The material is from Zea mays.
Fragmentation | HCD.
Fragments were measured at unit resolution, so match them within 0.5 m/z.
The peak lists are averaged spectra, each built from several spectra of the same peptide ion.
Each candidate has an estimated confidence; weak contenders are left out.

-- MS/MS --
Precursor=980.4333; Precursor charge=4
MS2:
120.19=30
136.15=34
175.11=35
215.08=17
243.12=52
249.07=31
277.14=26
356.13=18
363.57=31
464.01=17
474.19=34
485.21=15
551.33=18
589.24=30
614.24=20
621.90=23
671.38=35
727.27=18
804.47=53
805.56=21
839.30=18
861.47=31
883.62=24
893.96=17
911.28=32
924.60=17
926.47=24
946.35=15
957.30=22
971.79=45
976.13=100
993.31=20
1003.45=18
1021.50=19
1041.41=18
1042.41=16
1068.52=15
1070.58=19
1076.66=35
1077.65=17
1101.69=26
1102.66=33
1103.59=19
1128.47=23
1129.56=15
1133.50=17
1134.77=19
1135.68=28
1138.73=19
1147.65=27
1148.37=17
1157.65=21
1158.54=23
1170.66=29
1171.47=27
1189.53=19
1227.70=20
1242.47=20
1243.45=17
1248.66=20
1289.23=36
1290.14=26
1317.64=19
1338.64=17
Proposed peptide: YIAEHGGSTN[Deamidated]AFTSSEHTNFYFDVNSDSLHDALDR
Match confidence: low, 50%
Alternative assignments: YIAEHGGSTNAFTSSEHTN[Deamidated]FYFDVNSDSLHDALDR - low, 45%
Annotation (top candidate): 175.11 = y1; 474.19 = y4; 589.24 = y5; 839.30 = y7; 926.47 = y8; 464.01 = y8^2+; 1041.41 = y9; 1128.47 = y10; 1242.47 = y11; 621.90 = y11^2+; 1133.50 = y19^2+; 1148.37 = y31^3+; 277.14 = b2; 614.24 = b5; 946.35 = b18^2+; 1076.66 = b20^2+; 1158.54 = b21^2+; 249.07 = a2; 671.38 = b6 or y12^2+; 1003.45 = b19^2+ or a10; 1102.66 = y30^3+ or b11; 976.13 = parent-H2O^4+; 120.19 = immonium F; 136.15 = immonium Y; 1129.56 = y10 isotope; 1243.45 = y11 isotope